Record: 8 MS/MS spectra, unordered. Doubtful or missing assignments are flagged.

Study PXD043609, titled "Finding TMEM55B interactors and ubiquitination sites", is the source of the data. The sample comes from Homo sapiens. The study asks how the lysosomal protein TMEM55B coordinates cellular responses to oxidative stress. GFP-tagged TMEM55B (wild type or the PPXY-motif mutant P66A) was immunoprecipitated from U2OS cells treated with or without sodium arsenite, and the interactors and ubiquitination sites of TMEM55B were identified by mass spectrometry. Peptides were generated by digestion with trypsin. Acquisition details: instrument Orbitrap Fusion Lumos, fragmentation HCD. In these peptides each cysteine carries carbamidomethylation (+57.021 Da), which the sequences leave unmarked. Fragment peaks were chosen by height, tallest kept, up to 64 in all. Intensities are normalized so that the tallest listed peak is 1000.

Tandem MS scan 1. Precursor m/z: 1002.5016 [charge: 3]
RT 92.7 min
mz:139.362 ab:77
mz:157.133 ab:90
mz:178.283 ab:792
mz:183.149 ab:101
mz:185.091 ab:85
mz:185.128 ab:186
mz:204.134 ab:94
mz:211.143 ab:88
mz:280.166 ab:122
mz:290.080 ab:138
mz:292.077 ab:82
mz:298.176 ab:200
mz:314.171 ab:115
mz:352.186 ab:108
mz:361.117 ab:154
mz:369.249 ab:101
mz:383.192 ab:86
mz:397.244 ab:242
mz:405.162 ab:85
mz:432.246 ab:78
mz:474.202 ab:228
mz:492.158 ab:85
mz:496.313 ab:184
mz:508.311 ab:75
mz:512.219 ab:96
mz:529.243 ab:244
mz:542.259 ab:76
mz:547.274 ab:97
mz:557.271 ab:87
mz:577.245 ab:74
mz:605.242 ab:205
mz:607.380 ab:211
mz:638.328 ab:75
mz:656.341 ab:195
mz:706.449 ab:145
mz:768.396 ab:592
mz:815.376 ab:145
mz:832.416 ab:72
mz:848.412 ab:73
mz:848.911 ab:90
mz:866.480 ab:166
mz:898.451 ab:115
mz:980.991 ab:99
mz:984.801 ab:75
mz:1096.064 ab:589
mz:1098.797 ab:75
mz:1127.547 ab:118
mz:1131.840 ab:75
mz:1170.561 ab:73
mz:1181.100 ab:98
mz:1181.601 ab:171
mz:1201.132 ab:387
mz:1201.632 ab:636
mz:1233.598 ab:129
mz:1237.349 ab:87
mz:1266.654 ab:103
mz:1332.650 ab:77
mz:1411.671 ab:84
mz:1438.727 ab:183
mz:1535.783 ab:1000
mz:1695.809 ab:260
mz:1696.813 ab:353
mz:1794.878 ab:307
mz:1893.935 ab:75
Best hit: LAECMPLPSLVVCPPTLTGHWVDEVGK
How sure: 99%
Precursor mass error: -1.0 ppm; Backbone bonds with an ion: 15 of 26; Neutral mass: 3004.483 Da
Annotation: y2+ (204.134) | y4+ (432.246) | y5+ (547.274) | y7+ (832.416) | y10+ (1127.547) | y13+ (1438.727) | y14+ (1535.783) | y14++ (768.396) | y15+ (1695.809) | y15++ (848.412) | y16+ (1794.878) | y17+ (1893.935) | y20++ (1096.064) | y22++ (1201.132) | y23++ (1266.654) | b2+ (185.128) | b3+ (314.171) | b4+ (474.202) | b5+ (605.242) | b7+ (815.376) | a2+ (157.133) | a5+ (577.245) | internal PL-CO (183.149) | internal PS (185.091) | internal PL (211.143) | internal LPS-H2O (280.166) | internal EC (290.080) | internal CM (292.077) | internal LPS (298.176) | internal AEC (361.117) | internal PSLV (397.244) | internal AECM (492.158) | internal PSLVV (496.313) | internal PLPSL (508.311) | internal PLPSLV (607.380) | internal PSLVVC (656.341) | y15++ 13C (848.911) | y22++ 13C (1201.632) | y15+ 13C (1696.813)

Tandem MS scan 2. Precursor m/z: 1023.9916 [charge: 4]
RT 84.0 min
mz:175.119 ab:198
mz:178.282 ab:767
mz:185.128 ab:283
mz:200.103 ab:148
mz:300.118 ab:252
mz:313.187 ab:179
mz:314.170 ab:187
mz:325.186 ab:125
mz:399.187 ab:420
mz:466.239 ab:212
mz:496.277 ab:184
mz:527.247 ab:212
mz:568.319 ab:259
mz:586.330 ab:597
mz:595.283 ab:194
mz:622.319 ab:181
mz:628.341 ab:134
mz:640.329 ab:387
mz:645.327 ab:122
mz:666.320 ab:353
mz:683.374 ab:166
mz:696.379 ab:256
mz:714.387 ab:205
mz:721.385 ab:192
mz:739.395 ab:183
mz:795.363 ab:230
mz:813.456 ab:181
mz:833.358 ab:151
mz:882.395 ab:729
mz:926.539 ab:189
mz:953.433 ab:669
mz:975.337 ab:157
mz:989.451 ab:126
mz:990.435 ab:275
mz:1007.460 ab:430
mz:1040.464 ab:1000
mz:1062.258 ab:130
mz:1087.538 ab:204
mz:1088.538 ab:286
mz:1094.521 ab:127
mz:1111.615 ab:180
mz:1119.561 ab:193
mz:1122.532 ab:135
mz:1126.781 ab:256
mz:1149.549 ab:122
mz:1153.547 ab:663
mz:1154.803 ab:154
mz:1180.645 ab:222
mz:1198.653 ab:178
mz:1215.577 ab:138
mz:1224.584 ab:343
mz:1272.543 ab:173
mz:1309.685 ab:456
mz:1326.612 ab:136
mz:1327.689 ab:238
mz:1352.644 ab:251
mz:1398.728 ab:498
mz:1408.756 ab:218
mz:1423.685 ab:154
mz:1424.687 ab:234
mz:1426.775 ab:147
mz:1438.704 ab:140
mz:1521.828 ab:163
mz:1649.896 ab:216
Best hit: ALEMSLAETKPQVPSCQEEEDLALAQALSASEAEYQR
How sure: 90%
Precursor mass error: +1.7 ppm; Backbone bonds with an ion: 16 of 36; Neutral mass: 4091.937 Da
Annotation: y1+ (175.119) | y3+ (466.239) | y4+ (595.283) | y5+ (666.320) | y6+ (795.363) | y7+ (882.395) | y8+ (953.433) | y9+ (1040.464) | y10+ (1153.547) | y11+ (1224.584) | y12+ (1352.644) | y13+ (1423.685) | b2+ (185.128) | b3+ (314.170) | b6+ (645.327) | b13+ (1398.728) | b14-H2O++ (739.395) | internal LAQ (313.187) | internal PQV (325.186) | y13+ 13C (1424.687)

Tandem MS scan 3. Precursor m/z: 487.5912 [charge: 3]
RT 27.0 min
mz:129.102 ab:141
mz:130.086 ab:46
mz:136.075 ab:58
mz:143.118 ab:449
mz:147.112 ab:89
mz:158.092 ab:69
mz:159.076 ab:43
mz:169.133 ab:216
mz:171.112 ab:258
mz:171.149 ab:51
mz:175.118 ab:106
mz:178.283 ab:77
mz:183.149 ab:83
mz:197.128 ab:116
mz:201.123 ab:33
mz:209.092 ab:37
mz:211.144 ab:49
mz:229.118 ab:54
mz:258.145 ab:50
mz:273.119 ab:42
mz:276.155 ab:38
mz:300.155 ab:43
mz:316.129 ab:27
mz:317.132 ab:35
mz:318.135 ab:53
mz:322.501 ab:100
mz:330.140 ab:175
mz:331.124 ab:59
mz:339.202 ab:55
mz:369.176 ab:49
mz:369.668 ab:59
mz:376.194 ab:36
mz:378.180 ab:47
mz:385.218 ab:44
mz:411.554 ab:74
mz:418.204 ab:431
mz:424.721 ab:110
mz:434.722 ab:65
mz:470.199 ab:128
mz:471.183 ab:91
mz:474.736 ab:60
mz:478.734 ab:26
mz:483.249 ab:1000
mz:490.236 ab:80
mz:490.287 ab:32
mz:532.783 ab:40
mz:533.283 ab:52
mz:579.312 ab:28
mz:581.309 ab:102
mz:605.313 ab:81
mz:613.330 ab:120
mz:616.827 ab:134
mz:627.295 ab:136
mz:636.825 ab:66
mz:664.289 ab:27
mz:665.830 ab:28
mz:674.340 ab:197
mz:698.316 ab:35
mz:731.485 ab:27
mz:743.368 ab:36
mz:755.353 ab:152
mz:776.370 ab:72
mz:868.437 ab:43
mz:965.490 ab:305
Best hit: GLEPVPIQHNGGSR
How sure: 99%
Precursor mass error: -1.0 ppm; Backbone bonds with an ion: 10 of 13; Neutral mass: 1459.752 Da
Annotation: y1+ (175.118) | y4+ (376.194) | y5+ (490.236) | y6+ (627.295) | y7+ (755.353) | y7++ (378.180) | y8+ (868.437) | y8++ (434.722) | y9+ (965.490) | y9++ (483.249) | y10++ (532.783) | y11++ (581.309) | b2+ (171.112) | b3+ (300.155) | y1-NH3+ (158.092) | y7-H2O++ (369.176) | y7-NH3++ (369.668) | y9-NH3++ (474.736) | y12-H2O++ (636.825) | a2+ (143.118) | internal PV-CO (169.133) | internal PI-CO (183.149) | internal PV (197.128) | internal PI (211.144) | internal PIQ (339.202) | y10++ 13C (533.283)

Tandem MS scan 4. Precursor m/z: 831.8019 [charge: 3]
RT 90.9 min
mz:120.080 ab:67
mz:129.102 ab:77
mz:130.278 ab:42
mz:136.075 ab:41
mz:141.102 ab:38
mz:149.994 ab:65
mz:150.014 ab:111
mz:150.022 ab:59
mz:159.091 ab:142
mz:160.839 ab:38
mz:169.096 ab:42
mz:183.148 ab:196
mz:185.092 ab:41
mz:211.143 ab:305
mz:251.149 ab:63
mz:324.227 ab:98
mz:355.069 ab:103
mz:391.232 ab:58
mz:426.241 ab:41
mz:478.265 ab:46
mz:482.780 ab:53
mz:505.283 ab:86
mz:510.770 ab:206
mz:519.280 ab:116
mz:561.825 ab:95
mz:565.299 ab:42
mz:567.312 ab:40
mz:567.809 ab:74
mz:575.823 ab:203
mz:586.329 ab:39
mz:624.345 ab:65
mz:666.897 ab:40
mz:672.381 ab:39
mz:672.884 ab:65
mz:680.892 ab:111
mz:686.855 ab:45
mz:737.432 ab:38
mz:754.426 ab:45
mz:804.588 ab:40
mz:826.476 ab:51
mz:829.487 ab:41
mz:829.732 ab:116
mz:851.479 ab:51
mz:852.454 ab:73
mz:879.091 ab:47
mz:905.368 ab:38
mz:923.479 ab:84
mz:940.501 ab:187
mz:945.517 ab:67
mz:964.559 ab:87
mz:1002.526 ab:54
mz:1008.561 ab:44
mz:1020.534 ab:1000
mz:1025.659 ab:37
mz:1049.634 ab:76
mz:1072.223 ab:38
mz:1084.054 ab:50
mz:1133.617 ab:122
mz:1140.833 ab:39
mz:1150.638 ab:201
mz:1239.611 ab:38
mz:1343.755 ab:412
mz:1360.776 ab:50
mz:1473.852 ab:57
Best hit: LHKDFLWPLPIIPASSISSPFK
How sure: 99%
Precursor mass error: +0.3 ppm; Backbone bonds with an ion: 12 of 21; Neutral mass: 2492.384 Da
Annotation: y3+ (391.232) | y4+ (478.265) | y5+ (565.299) | y9+ (923.479) | y10+ (1020.534) | y10++ (510.770) | y11+ (1133.617) | y11++ (567.312) | y13+ (1343.755) | y13++ (672.381) | b2+ (251.149) | b6+ (754.426) | b7+ (940.501) | b8++ (519.280) | b9+ (1150.638) | b9++ (575.823) | b10++ (624.345) | b11+ (1360.776) | b11++ (680.892) | b12+ (1473.852) | b12++ (737.432) | b18++ (1008.561) | y1-H2O+ (129.102) | y10-H2O+ (1002.526) | internal PA-CO (141.102) | internal PA (169.096) | internal PL-CO (183.148) | internal SP (185.092) | internal PL (211.143) | internal LPI (324.227) | imm(F) (120.080) | imm(W) (159.091)

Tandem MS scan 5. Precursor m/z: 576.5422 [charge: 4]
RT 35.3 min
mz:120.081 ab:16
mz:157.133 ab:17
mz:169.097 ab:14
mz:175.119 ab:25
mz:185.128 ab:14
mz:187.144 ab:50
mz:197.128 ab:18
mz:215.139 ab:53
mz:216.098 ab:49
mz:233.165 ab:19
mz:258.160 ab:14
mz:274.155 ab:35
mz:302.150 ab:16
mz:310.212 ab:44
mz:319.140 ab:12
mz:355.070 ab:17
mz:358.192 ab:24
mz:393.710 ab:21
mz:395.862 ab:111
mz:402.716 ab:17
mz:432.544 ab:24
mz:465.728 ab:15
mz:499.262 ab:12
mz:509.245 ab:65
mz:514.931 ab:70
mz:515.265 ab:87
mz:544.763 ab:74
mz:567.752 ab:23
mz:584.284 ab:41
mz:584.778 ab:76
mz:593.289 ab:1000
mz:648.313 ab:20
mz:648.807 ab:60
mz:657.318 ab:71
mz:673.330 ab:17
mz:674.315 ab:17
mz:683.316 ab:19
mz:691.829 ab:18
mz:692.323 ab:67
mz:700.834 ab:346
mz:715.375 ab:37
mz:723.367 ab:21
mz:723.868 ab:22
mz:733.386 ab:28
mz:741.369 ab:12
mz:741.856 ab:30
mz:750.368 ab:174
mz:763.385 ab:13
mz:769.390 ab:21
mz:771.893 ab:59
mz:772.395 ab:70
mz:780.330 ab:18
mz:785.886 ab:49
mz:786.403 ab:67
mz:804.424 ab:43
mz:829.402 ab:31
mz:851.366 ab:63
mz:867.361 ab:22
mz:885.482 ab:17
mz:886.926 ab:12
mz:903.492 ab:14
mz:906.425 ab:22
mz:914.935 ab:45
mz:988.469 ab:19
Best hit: LTIFGNSAVSQPASSSNHSSRR
How sure: 99%
Precursor mass error: -0.7 ppm; Backbone bonds with an ion: 14 of 21; Neutral mass: 2302.140 Da
Annotation: y1+ (175.119) | y4+++ (169.097) | y8++ (465.728) | y9++ (509.245) | y10++ (544.763) | y11++ (593.289) | y11+++ (395.862) | y12++ (657.318) | y13++ (700.834) | y14++ (750.368) | y15++ (785.886) | y16++ (829.402) | y18++ (914.935) | y19++ (988.469) | b2+ (215.139) | b7+ (733.386) | b8+ (804.424) | b9+ (903.492) | y11-H2O++ (584.284) | y11-NH3++ (584.778) | y12-H2O++ (648.313) | y12-NH3++ (648.807) | y13-H2O++ (691.829) | y13-NH3++ (692.323) | y14-H2O++ (741.369) | y14-NH3++ (741.856) | y18-NH3++ (906.425) | b2-H2O+ (197.128) | b3-H2O+ (310.212) | b7-H2O+ (715.375) | b9-H2O+ (885.482) | a2+ (187.144) | internal SQ (216.098) | internal FGN (319.140) | imm(F) (120.081)

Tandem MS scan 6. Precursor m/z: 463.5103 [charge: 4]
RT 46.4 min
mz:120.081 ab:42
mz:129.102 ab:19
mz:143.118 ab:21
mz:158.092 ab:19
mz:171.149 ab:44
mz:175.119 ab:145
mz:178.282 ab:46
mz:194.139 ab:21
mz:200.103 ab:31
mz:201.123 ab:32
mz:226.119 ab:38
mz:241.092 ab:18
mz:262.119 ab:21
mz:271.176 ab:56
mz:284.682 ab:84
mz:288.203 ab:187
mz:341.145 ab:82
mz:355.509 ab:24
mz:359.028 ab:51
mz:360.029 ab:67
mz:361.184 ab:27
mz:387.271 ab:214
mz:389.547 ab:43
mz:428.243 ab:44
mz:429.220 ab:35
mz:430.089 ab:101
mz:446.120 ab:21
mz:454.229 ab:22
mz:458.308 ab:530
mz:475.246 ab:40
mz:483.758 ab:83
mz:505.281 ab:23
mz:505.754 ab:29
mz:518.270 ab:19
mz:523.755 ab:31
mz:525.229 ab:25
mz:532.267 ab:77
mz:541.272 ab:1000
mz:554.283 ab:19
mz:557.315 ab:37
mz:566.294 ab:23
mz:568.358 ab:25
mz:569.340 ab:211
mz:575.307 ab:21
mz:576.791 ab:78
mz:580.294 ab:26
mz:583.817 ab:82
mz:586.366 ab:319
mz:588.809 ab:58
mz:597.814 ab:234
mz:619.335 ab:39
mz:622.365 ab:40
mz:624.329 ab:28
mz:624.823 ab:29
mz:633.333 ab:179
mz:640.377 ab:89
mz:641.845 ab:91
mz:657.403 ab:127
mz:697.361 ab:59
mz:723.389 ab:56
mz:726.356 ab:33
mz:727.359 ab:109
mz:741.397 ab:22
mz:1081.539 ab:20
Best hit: ASNRKPSPQDIAQAVLR
How sure: 99%
Precursor mass error: -0.1 ppm; Backbone bonds with an ion: 11 of 16; Neutral mass: 1850.012 Da
Annotation: y1+ (175.119) | y2+ (288.203) | y3+ (387.271) | y3++ (194.139) | y4+ (458.308) | y5+ (586.366) | y6+ (657.403) | b4+ (429.220) | b5+ (557.315) | b7+ (741.397) | b9++ (483.758) | b10+ (1081.539) | b10++ (541.272) | b10+++ (361.184) | b11++ (597.814) | b12++ (633.333) | b13++ (697.361) | y1-NH3+ (158.092) | y2-NH3+ (271.176) | y5-NH3+ (569.340) | y6-NH3+ (640.377) | b7-H2O+ (723.389) | b9-NH3++ (475.246) | b10-H2O++ (532.267) | b11-H2O++ (588.809) | b12-H2O++ (624.329) | b12-NH3++ (624.823) | internal AQ (200.103) | internal PQ (226.119) | internal PQD (341.145) | internal PQDI (454.229) | internal PSPQD (525.229)

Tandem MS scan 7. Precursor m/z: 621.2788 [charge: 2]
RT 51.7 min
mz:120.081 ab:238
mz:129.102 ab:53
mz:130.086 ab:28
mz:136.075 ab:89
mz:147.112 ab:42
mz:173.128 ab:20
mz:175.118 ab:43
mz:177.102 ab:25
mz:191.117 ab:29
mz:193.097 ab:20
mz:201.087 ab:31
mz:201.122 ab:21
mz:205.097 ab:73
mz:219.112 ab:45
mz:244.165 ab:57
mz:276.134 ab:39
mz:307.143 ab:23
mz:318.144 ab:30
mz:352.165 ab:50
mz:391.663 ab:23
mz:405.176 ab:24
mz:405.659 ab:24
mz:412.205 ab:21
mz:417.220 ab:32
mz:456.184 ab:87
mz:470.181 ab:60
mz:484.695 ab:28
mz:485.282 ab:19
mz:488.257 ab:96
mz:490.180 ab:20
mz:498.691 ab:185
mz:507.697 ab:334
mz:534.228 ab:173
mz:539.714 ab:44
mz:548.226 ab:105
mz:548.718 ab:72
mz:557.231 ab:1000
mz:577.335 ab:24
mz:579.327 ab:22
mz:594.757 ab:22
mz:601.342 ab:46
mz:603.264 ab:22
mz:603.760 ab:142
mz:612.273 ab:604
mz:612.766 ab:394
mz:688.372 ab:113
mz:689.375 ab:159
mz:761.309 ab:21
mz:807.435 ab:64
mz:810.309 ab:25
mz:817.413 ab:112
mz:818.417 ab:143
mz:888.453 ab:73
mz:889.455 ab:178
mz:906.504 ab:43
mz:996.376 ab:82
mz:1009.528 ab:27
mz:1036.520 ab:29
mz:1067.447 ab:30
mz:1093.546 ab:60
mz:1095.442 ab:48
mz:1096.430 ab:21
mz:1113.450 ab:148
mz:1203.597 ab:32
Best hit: KHCM[Oxidation]DYLMK
How sure: 45%
Close rivals: anything else [55%]
Neutral mass: 1240.543 Da
Annotation: y1+ (147.112) | y8+ (1113.450) | y8++ (557.231) | b8+ (1095.442) | b8++ (548.226) | y1-H2O+ (129.102) | y1-NH3+ (130.086) | y8-NH3+ (1096.430) | y8-NH3++ (548.718) | b8-NH3++ (539.714) | a8+ (1067.447) | precursor-H2O++ (612.273) | precursor-NH3++ (612.766) | imm(Y) (136.075)

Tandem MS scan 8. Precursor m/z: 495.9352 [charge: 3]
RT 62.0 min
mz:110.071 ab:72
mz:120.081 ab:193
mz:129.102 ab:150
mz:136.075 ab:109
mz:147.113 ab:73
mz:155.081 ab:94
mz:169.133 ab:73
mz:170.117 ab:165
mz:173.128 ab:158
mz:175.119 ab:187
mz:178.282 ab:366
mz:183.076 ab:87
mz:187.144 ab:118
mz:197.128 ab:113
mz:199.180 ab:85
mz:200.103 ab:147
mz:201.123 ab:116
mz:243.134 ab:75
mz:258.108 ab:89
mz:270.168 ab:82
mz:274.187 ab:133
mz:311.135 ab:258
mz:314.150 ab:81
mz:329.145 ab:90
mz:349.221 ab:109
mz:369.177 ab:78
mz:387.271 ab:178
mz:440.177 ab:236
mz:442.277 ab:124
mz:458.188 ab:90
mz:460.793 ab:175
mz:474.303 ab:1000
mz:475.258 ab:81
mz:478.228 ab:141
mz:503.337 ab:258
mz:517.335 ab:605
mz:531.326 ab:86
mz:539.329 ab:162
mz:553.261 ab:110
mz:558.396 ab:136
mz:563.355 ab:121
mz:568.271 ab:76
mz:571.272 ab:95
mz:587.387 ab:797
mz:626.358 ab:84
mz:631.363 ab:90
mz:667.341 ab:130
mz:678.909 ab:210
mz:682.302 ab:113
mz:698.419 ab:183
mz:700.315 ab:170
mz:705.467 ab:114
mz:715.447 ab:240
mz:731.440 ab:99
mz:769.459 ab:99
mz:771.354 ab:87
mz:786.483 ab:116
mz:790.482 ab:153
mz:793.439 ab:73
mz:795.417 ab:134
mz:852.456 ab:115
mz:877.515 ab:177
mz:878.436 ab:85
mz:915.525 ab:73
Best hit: EAQELEAQLSLVR
How sure: 99%
Precursor mass error: +0.2 ppm; Backbone bonds with an ion: 10 of 12; Neutral mass: 1484.784 Da
Annotation: y1+ (175.119) | y2+ (274.187) | y3+ (387.271) | y4+ (474.303) | y5+ (587.387) | y6+ (715.447) | y7+ (786.483) | y8+ (915.525) | b3+ (329.145) | b4+ (458.188) | b5+ (571.272) | b6+ (700.315) | b7+ (771.354) | y6-NH3+ (698.419) | y6-H2O++ (349.221) | y7-NH3+ (769.459) | b2-H2O+ (183.076) | b3-H2O+ (311.135) | b4-H2O+ (440.177) | b5-H2O+ (553.261) | b6-H2O+ (682.302) | internal LS-CO (173.128) | internal AQ (200.103) | internal LS (201.123) | internal EL (243.134) | internal QE (258.108)